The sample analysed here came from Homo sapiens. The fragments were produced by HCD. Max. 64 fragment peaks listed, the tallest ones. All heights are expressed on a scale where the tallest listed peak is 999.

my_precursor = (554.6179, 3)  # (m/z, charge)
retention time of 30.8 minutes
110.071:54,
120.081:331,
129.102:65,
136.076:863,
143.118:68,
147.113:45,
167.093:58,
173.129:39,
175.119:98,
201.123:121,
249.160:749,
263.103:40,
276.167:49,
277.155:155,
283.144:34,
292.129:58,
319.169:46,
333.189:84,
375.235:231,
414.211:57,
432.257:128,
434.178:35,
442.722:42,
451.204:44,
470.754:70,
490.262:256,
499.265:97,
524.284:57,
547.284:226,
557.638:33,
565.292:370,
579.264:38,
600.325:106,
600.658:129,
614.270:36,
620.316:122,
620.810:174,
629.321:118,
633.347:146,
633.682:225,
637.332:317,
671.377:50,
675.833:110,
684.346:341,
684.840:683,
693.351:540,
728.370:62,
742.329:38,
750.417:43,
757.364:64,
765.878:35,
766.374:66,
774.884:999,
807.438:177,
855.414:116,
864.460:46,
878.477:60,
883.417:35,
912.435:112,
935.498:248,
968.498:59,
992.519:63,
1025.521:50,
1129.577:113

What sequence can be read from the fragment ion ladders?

In neutral form, the 3+ precursor at m/z 554.6179 has a mass of 1660.832 Da.

Reading the y ions from the C-terminus, with water plus a proton (19.018) as the start:
y? 333.189: +314.171 = possibly K + W
y? 432.257: +99.068 = V
y? 547.284: +115.027 = D
y? 807.438: +260.154 = possibly F + L/I
y? 864.460: +57.022 = G
y? 935.498: +71.038 = A
y? 992.519: +57.021 = G
y? 1129.577: +137.058 = H
Subtract the last y ion from the whole peptide (MH+): 532.26 = an unresolved gap

Here is the b series, read from the N-terminus and starting from a proton (1.007):
b2 277.155: +276.148 = possibly L/I + Y
b? 855.414: +578.259 = an unresolved gap
b? 968.498: +113.084 = L/I

b 277.155 plus y 1129.577 differs from the neutral mass plus two protons by 256.11 = a gap consistent with Q + Q
b 968.498 plus y 547.284 differs from the neutral mass plus two protons by 147.06 = F

Sequence with mass gaps: [276.148][256.11]HGAGLFDV[314.171]. L is written for L/I.

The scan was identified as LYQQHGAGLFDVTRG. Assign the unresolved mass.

LY weighs 276.147, for the gap of 276.148.
QQ weighs 256.117, for the gap of 256.11.
TRG weighs 314.170, for the gap of 314.171.
Its calculated mass is 1660.832 Da, and the precursor gives 1660.832.

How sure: 0.99
Marked peaks: y3+ = 333.19, y4+ = 432.26, y5+ = 547.28, y7+ = 807.44, y8+ = 864.46, y9+ = 935.50, y10+ = 992.52, y11+ = 1129.58, y11++ = 565.29, y12++ = 629.32, y13++ = 693.35, y14++ = 774.88, b2+ = 277.16, b8+ = 855.41, b9+ = 968.50, y12-H2O++ = 620.32, y12-NH3++ = 620.81, y13-H2O++ = 684.35, y13-NH3++ = 684.84, y14-H2O++ = 765.88, y14-NH3++ = 766.37, a2+ = 249.16, internal VT-CO = 173.13, internal VT = 201.12, internal FD = 263.10, internal YQ = 292.13, internal QQHG = 451.20, immonium H = 110.07, immonium F = 120.08, immonium Y = 136.08